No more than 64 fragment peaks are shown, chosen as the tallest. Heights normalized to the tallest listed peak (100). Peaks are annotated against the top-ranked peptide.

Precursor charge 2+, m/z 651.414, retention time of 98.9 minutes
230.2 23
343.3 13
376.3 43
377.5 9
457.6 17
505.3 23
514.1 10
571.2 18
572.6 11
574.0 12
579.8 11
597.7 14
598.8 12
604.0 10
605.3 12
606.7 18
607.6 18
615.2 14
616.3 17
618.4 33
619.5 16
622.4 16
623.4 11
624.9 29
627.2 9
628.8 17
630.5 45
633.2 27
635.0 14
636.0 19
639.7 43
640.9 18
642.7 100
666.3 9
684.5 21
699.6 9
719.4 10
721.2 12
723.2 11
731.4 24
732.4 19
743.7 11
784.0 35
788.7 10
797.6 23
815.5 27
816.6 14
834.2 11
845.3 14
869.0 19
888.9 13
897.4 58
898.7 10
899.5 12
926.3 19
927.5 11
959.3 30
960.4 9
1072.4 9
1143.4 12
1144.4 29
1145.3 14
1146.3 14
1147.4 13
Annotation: 343.3 (b1); 376.3 (y1); 377.5 (y1 M+1); 505.3 (y2); 571.2 (b3); 618.4 (y3); 619.5 (y3 M+1); 642.7 (p-H2O++); 684.5 (b4); 731.4 (y4); 797.6 (b5); 845.3 (y5); 959.3 (y6); 960.4 (y6 M+1)
What it could be:
  [+229.1629]-INNILEK[+229.1629] [high, 99%]
Molecular formula: C53[13C]8H106N12[15N]2O16; Calculated monoisotopic mass: 1300.8120 Da; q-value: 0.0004; Protein match: Nesprin-2 (SYNE2, Q8WXH0); Protein positions: 470-476; Species: Homo sapiens

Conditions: Taxonomy: Homo sapiens. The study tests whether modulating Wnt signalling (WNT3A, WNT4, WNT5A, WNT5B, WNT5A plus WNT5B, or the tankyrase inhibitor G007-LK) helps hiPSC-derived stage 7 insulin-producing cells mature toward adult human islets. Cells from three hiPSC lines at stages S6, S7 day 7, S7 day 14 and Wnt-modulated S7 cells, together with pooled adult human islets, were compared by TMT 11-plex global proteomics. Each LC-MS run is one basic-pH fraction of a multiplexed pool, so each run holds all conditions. Recorded for this sample: run type: fraction series; material: hiPSC-derived pancreatic endocrine cells and adult pancreatic islets (mixed in TMT pool); extract: basic pH reversed-phase peptide fraction. Digestion: trypsin. The peptide ions were fragmented by CID; the mass spectrometer was Orbitrap Fusion. Fragment m/z values are accurate only to about 0.5.